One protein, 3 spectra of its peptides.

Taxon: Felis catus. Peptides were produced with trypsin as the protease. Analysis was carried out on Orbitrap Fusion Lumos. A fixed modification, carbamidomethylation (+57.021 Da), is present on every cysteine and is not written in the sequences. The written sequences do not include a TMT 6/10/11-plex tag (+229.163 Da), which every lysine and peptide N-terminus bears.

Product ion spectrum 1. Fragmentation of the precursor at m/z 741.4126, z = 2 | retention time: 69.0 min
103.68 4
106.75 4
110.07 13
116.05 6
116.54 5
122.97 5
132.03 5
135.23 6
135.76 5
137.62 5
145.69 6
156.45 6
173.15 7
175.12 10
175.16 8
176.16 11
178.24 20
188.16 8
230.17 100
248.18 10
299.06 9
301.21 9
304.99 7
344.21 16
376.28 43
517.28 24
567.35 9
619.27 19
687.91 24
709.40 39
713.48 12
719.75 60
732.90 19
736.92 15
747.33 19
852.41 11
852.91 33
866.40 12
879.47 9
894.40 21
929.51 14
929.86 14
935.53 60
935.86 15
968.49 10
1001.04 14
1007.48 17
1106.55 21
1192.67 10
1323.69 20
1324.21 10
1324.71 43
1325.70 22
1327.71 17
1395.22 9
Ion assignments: 376.28 (y1) | 344.21 (b1) | 619.27 (b3) | 747.33 (b4) | 894.40 (b5) | 1007.48 (b6) | 1106.55 (b7) | 866.40 (a5) | 732.90 (precursor-NH3++) | 230.17 (whole tag)
Candidate peptides: {"NCDQFLVK": "firm, 99%"}

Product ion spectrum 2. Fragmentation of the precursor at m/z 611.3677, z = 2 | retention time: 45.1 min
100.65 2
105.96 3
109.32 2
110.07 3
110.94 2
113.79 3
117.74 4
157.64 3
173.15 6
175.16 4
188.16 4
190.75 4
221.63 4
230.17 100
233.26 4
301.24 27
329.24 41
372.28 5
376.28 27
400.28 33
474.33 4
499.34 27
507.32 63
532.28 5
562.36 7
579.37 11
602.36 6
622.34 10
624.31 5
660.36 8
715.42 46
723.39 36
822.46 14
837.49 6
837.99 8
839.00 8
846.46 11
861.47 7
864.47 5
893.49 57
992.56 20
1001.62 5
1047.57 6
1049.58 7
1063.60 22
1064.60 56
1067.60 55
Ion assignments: 376.28 (y1) | 507.32 (y2) | 622.34 (y3) | 723.39 (y4) | 822.46 (y5) | 893.49 (y6) | 329.24 (b1) | 400.28 (b2) | 499.34 (b3) | 715.42 (b5) | 846.46 (b6) | 301.24 (a1) | 372.28 (a2) | 602.36 (precursor-H2O++) | 230.17 (whole tag)
Candidate peptides: {"VAVTDMK": "firm, 99%"}

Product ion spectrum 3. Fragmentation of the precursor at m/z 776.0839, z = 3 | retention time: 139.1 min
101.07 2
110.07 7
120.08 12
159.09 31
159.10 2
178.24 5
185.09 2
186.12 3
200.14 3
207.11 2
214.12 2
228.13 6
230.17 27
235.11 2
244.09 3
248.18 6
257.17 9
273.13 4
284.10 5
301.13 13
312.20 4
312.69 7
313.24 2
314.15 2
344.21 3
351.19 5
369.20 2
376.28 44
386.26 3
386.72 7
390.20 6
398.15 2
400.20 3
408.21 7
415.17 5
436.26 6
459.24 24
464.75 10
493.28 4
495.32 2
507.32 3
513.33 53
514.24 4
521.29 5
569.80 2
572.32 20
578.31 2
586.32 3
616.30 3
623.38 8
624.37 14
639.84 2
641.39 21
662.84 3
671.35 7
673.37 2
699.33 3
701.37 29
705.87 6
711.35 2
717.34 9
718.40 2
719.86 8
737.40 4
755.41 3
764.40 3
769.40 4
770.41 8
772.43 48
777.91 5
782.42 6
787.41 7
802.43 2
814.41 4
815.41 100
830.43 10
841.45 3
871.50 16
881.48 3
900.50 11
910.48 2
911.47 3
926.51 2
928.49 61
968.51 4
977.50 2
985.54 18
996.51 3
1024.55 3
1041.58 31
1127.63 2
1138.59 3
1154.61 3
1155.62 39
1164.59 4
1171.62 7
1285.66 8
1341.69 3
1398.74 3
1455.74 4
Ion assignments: 376.28 (y1) | 513.33 (y2) | 257.17 (y2++) | 641.39 (y3) | 772.43 (y4) | 386.72 (y4++) | 871.50 (y5) | 436.26 (y5++) | 985.54 (y6) | 493.28 (y6++) | 1171.62 (y7) | 586.32 (y7++) | 1285.66 (y8) | 1398.74 (y9) | 344.21 (b1) | 459.24 (b2) | 572.32 (b3) | 701.37 (b4) | 815.41 (b5) | 928.49 (b6) | 1041.58 (b7) | 1155.62 (b8) | 1341.69 (b9) | 1455.74 (b10) | 495.32 (y2-H2O) | 623.38 (y3-H2O) | 624.37 (y3-NH3) | 312.69 (y3-NH3++) | 755.41 (y4-NH3) | 968.51 (y6-NH3) | 1154.61 (y7-NH3) | 910.48 (b6-H2O) | 911.47 (b6-NH3) | 1024.55 (b7-NH3) | 1138.59 (b8-NH3) | 673.37 (a4) | 787.41 (a5) | 900.50 (a6) | 1127.63 (a8) | 770.41 (precursor-NH3+++) | 186.12 (NV-CO internal) | 200.14 (NI-CO internal) | 214.12 (NV internal) | 228.13 (NI internal) | 244.09 (EN internal) | 273.13 (NW-CO internal) | 301.13 (NW internal) | 400.20 (WNV internal) | 415.17 (NWN internal) | 514.24 (NWNV internal) | 101.07 (immonium Q) | 110.07 (immonium H) | 159.09 (immonium W) | 230.17 (whole tag)
Candidate peptides: {"NDIENILNWNVMQHK": "firm, 99%"}

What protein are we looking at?
Iron-responsive element-binding protein 1 (ACO1, A0ABI7X6T6).

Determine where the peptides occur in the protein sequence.
NCDQFLVK (49-56), NDIENILNWNVMQHK (58-72), VAVTDMK (380-386).

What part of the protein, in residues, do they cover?
Sequence coverage is 3% (30 of 922 residues).